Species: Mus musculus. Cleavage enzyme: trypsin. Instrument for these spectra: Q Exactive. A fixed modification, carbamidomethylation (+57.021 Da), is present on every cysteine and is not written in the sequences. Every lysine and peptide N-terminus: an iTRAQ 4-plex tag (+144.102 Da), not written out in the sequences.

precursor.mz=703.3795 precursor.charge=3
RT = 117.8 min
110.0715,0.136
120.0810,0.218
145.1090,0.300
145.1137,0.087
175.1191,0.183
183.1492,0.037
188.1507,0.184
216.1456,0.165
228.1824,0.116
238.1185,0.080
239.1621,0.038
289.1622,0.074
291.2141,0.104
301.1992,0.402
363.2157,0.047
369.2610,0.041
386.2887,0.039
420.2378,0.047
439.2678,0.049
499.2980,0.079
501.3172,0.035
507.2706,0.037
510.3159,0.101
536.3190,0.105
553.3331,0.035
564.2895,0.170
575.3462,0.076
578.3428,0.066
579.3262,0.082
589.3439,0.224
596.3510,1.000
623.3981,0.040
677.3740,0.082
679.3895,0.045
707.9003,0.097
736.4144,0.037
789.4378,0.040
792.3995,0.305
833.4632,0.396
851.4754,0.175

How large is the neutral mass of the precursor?
Mass (neutral) 2107.117 Da, computed as (m/z − 1.00728) × 3.

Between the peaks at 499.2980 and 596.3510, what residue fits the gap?
They sit 97.0530 apart, and that matches proline (P) (residue mass 97.0528).

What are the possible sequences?
AFGSGIDIKPGT(ph)PPIGGR
Est. probability: 0.99

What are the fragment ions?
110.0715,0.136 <none>
120.0810,0.218 <F immonium>
145.1090,0.300 <cleaved tag>
145.1137,0.087 <none>
175.1191,0.183 <y1>
183.1492,0.037 <none>
188.1507,0.184 <a1>
216.1456,0.165 <b1>
228.1824,0.116 <none>
238.1185,0.080 <none>
239.1621,0.038 <none>
289.1622,0.074 <y3>
291.2141,0.104 <none>
301.1992,0.402 <none>
363.2157,0.047 <b2>
369.2610,0.041 <none>
386.2887,0.039 <internal-IK>
420.2378,0.047 <b3>
439.2678,0.049 <none>
499.2980,0.079 <y5>
501.3172,0.035 <internal-DIK>
507.2706,0.037 <b4>
510.3159,0.101 <none>
536.3190,0.105 <none>
553.3331,0.035 <y10-H3PO4++>
564.2895,0.170 <b5>
575.3462,0.076 <none>
578.3428,0.066 <none>
579.3262,0.082 <y6-NH3>
589.3439,0.224 <b9++>
596.3510,1.000 <y6>
623.3981,0.040 <none>
677.3740,0.082 <b6>
679.3895,0.045 <y7-H3PO4>
707.9003,0.097 <b12-H3PO4++>
736.4144,0.037 <y8-H3PO4>
789.4378,0.040 <none>
792.3995,0.305 <b7>
833.4632,0.396 <y9-H3PO4>
851.4754,0.175 <none>

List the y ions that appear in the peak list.
y1, y3, y5 and y6.

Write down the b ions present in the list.
b1, b2, b3, b4, b5, b6, b7 and b9.